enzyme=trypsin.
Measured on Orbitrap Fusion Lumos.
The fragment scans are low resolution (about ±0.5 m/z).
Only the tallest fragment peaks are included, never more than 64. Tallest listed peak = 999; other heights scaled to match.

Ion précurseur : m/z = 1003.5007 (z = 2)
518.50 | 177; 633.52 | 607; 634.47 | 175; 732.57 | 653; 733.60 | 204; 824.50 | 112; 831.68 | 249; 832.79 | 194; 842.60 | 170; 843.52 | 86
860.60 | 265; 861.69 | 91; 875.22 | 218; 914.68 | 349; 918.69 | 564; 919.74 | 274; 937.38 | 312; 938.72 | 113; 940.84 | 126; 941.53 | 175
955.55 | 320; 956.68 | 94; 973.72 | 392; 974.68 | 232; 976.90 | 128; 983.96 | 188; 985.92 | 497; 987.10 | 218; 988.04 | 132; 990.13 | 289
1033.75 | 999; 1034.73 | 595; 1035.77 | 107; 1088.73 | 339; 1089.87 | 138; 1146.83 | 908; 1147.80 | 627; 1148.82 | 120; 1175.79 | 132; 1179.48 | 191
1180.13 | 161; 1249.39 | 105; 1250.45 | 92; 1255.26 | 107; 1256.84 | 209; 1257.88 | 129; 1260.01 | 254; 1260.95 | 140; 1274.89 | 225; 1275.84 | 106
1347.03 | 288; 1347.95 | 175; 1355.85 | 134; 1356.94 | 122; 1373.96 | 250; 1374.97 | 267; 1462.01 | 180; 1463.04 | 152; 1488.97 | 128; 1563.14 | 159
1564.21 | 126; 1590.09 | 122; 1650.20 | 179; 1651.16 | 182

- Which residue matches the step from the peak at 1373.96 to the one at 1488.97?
  Subtraction gives 115.01, which matches the residue mass of aspartate (D) (115.03).

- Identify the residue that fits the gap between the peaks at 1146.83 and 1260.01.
  Gap of 113.18 observed, consistent with residue mass 113.08 for leucine or isoleucine (L/I).

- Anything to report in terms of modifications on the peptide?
  Nope.

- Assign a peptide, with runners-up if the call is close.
  GAEVSTDSLLDSVVDTELR 99%

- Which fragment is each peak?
  518.50: y4, 633.52: y5, 634.47: y5 isotope, 732.57: y6, 733.60: y6 isotope, 831.68: y7, 842.60: b9-18, 843.52: b9-18 isotope, 860.60: b9, 861.69: b9 isotope, 875.22: y16(2+), 918.69: y8, 919.74: y8 isotope, 973.72: b10, 974.68: b10 isotope, 1033.75: y9, 1034.73: y9 isotope, 1088.73: b11, 1089.87: b11 isotope, 1146.83: y10, 1147.80: y10 isotope, 1175.79: b12, 1256.84: b13-18, 1257.88: b13-18 isotope, 1260.01: y11, 1260.95: y11 isotope, 1274.89: b13, 1275.84: b13 isotope, 1347.03: y12, 1347.95: y12 isotope, 1355.85: b14-18, 1356.94: b14-18 isotope, 1373.96: b14, 1374.97: b14 isotope, 1462.01: y13, 1463.04: y13 isotope, 1488.97: b15, 1563.14: y14, 1564.21: y14 isotope, 1590.09: b16

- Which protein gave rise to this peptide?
  NAD(P)-binding domain-containing protein (SELMODRAFT_57383, D8RR91), residues 152 to 170; it is shared, with other genes numbering 1.

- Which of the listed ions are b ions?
  b9, b10, b11, b12, b13, b14, b15 and b16.

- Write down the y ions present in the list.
  y4, y5, y6, y7, y8, y9, y10, y11, y12, y13, y14 and y16.